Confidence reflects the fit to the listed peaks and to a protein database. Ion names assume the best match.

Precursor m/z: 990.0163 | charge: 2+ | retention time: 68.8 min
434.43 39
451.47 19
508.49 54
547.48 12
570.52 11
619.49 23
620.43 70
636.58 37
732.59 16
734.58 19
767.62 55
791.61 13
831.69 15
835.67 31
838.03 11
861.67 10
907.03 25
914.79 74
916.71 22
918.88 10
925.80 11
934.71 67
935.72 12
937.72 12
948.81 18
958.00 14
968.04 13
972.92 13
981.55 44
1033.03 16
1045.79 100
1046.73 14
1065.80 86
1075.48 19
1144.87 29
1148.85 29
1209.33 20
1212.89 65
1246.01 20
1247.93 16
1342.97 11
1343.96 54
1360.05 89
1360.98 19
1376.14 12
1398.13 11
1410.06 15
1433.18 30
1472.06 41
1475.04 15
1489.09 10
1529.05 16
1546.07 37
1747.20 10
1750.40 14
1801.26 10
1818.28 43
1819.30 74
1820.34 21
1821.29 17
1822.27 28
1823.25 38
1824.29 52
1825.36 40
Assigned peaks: 451.47 (y1 +K[+304.2071]) | 508.49 (y2 +G) | 636.58 (y3 +Q) | 767.62 (y4 +M) | 914.79 (y5 +F) | 1045.79 (y6 +M) | 1144.87 (y7 +V) | 1246.01 (y8 +T) | 1360.05 (y9 +N) | 1475.04 (y10 +D) | 1546.07 (y11 +A) | 434.43 (b1 +[+304.2071]-E) | 620.43 (b3 +AD) | 734.58 (b4 +N) | 835.67 (b5 +T) | 934.71 (b6 +V) | 1065.80 (b7 +M) | 1212.89 (b8 +F) | 1343.96 (b9 +M) | 1472.06 (b10 +Q) | 1342.97 (y9-NH3) | 916.71 (b6-H2O) | 1529.05 (b11 or y11-NH3) | 935.72 (b6 iso1) | 1046.73 (y6 iso1) | 1360.98 (y9 iso1)
Assignment: [+304.2071]-EADNTVMFMQGK[+304.2071]
Chance of being right: 0.99
Mods: a TMTpro tag on the N-terminus and a TMTpro tag on K12 | Mass error: +1.6 ppm | Intensity explained: 58% | Bond coverage: 11 of 11 | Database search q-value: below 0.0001 | From protein: Inhibitor of nuclear factor kappa-B kinase subunit alpha (CHUK, O15111) | Location: 634-645 | Organism: Homo sapiens | Precursor neutral mass: 1978.018 Da

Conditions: Material from Homo sapiens was analysed. Sample details: strain: Ramos; material: cells. The proteins underwent trypsin digestion. These are CID spectra. Fragment tolerance: 0.5 m/z.